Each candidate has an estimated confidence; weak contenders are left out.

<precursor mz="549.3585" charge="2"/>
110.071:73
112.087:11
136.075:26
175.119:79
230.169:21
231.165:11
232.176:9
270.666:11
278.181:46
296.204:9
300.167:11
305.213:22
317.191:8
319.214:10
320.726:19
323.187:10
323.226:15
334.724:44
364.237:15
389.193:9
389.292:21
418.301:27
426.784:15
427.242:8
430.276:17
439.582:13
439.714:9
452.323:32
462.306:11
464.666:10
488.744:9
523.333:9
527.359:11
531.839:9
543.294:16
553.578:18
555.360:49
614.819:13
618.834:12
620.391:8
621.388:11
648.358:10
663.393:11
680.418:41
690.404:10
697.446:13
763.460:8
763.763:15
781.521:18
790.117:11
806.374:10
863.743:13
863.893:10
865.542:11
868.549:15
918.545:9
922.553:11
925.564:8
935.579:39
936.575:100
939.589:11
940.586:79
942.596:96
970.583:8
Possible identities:
1. (+304.21)-IHLLAAR (0.98)
Modifications: a TMTpro tag on the N-terminus; Formula: C44[13C]7H89N13[15N]2O11; Calculated monoisotopic mass: 1096.7042 Da; Error: -1.6 ppm; Intensity explained: 30%; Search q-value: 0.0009; Protein: Extended synaptotagmin-1 (ESYT1, Q9BSJ8); Position in protein: 333-339; Organism: Homo sapiens
Peak labels:
110.071:73 (imm(H))
112.087:11 (imm(R-NH3))
136.075:26 (?)
175.119:79 (y1+)
230.169:21 (?)
231.165:11 (?)
232.176:9 (?)
270.666:11 (?)
278.181:46 (?)
296.204:9 (?)
300.167:11 (y3-NH3+)
305.213:22 (tag ion)
317.191:8 (y3+)
319.214:10 (?)
320.726:19 (?)
323.187:10 (?)
323.226:15 (?)
334.724:44 (?)
364.237:15 (?)
389.193:9 (?)
389.292:21 (?)
418.301:27 (b1+)
426.784:15 (b5++)
427.242:8 (?)
430.276:17 (y4+)
439.582:13 (?)
439.714:9 (?)
452.323:32 (?)
462.306:11 (b6++)
464.666:10 (?)
488.744:9 (?)
523.333:9 (?)
527.359:11 (a2+)
531.839:9 (?)
543.294:16 (?)
553.578:18 (?)
555.360:49 (b2+)
614.819:13 (?)
618.834:12 (?)
620.391:8 (?)
621.388:11 (?)
648.358:10 (?)
663.393:11 (y6-NH3+)
680.418:41 (y6+)
690.404:10 (?)
697.446:13 (?)
763.460:8 (?)
763.763:15 (?)
781.521:18 (b4+)
790.117:11 (?)
806.374:10 (?)
863.743:13 (?)
863.893:10 (?)
865.542:11 (?)
868.549:15 (?)
918.545:9 (?)
922.553:11 (?)
925.564:8 (?)
935.579:39 (?)
936.575:100 (?)
939.589:11 (?)
940.586:79 (?)
942.596:96 (?)
970.583:8 (?)

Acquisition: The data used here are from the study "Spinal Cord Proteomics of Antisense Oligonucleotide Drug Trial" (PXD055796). The sample was obtained from Homo sapiens. Recorded for this sample: run type: fraction series; material: spinal cord tissue; extract: high-pH reversed-phase peptide fraction; fraction: 25. Digested with trypsin. Fragmentation: HCD; instrument: Orbitrap Astral.